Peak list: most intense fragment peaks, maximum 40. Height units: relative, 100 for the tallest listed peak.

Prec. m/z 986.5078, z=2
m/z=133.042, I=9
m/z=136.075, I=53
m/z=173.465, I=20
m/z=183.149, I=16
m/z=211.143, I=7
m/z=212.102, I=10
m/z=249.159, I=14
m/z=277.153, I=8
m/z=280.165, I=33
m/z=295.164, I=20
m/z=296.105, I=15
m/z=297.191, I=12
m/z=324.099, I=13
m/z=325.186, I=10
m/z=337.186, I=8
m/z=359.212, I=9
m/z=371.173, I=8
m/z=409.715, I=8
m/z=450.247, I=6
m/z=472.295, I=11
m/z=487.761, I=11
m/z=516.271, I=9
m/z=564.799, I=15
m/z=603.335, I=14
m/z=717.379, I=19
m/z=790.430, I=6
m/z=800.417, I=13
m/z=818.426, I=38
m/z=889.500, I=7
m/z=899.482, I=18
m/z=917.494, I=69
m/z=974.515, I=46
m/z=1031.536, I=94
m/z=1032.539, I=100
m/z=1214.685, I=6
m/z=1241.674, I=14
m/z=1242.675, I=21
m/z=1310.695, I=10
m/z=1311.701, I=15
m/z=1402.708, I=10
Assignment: [TMT6plex]-ELMNTVGGPLC[Carbamidomethyl]YIYI, 99%
Chemical formula: C87[13C]4H143N18[15N]O25S2 | Theoretical neutral mass: 1971.0048 Da | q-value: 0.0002 | Protein: Tyrosinase copper-binding domain-containing protein (CTHT_0018720, G0S2W4) | Location: 368-382 | Taxon: Chaetomium thermophilum | Residues the ladder does not order: P9-L10, C11-I13, Y14-I15
Identified fragments: {"y2 +YI": 295.164, "b1 +[TMT6plex]-E": 359.212, "b2 +L": 472.295, "b3 +M": 603.335, "b4 +N": 717.379, "b5 +T": 818.426, "b6 +V": 917.494, "b7 +G": 974.515, "b8 +G": 1031.536, "b10 +PL": 1241.674, "y2-H2O": 277.153, "b5-H2O": 800.417, "b6-H2O": 899.482, "a5": 790.430, "a6": 889.500, "int. PL-CO": 183.149, "int. PL": 211.143, "int. GGP": 212.102, "int. C[Carbamidomethyl]Y-CO": 296.105, "int. C[Carbamidomethyl]Y": 324.099, "int. GGPL": 325.186, "int. PLC[Carbamidomethyl]": 371.173, "C(cam) immonium": 133.042, "Y immonium": 136.075, "b8 M+1": 1032.539, "b10 M+1": 1242.675}

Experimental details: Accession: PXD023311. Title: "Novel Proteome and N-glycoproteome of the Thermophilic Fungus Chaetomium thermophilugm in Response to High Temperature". The sample was sourced from Thermochaetoides thermophila. Experimental condition: strain: CGMCC 3.17990; material: mycelium; medium: CCM medium; time: 3 days growth; temperature: 30, 50 and 55 °C mixed in one TMT set; fraction: 15. The sample was digested using trypsin. Note that the data were acquired on Q Exactive Plus with HCD fragmentation.